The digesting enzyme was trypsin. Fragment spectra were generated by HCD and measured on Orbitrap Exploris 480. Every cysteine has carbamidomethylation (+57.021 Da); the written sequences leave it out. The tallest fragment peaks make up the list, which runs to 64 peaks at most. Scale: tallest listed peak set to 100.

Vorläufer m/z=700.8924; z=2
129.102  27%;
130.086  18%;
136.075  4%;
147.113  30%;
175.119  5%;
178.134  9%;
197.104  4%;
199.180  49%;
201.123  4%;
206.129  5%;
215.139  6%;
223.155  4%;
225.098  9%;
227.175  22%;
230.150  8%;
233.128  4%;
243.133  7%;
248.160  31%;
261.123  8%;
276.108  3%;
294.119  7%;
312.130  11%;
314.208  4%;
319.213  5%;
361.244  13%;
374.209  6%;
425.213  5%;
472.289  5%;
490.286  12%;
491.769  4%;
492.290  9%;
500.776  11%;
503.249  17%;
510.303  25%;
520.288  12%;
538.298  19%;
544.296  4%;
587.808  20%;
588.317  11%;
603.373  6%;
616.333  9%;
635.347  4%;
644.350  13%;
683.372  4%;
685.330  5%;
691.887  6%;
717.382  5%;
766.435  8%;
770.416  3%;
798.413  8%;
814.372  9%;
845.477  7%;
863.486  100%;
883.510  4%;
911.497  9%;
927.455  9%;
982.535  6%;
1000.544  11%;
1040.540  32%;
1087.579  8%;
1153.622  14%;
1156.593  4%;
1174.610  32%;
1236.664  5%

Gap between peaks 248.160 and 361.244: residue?
Observed difference: 113.084. Matching residue: leucine or isoleucine (L/I). Residue mass: 113.084.

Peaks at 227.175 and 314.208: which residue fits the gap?
The residue matching the gap of 87.033 is serine (S), residue mass 87.032.

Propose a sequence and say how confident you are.
LLSSHPYIELTK (secure)

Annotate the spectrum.
mz,ion
129.10,y(1)-H2O
130.09,y(1)-NH3
136.08,Y immonium
147.11,y(1)
197.10,SH-CO internal
199.18,a(2)
201.12,LS internal
215.14,LT internal
225.10,SH internal
227.18,b(2)
230.15,y(2)-H2O
233.13,PY-CO internal
243.13,IE internal
248.16,y(2)
261.12,PY internal
294.12,SSH-H2O internal
312.13,SSH internal
314.21,b(3)
361.24,y(3)
374.21,PYI internal
425.21,LSSH internal
490.29,y(4)
491.77,y(8)-H2O++
500.78,y(8)++
503.25,PYIE internal
510.30,a(5)
520.29,b(5)-H2O
538.30,b(5)
544.30,y(9)++
587.81,y(10)++
603.37,y(5)
616.33,PYIEL internal
635.35,b(6)
644.35,y(11)++
691.89,precursor-H2O++
717.38,PYIELT internal
766.44,y(6)
770.42,a(7)
798.41,b(7)
845.48,y(7)-H2O
863.49,y(7)
911.50,b(8)
982.54,y(8)-H2O
1000.54,y(8)
1040.54,b(9)
1087.58,y(9)
1153.62,b(10)
1156.59,y(10)-H2O
1174.61,y(10)
1236.66,b(11)-H2O

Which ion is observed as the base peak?
The ion y(7) gives the peak at m/z 863.486; it corresponds to the last 7 residues (PYIELTK), charge 1+.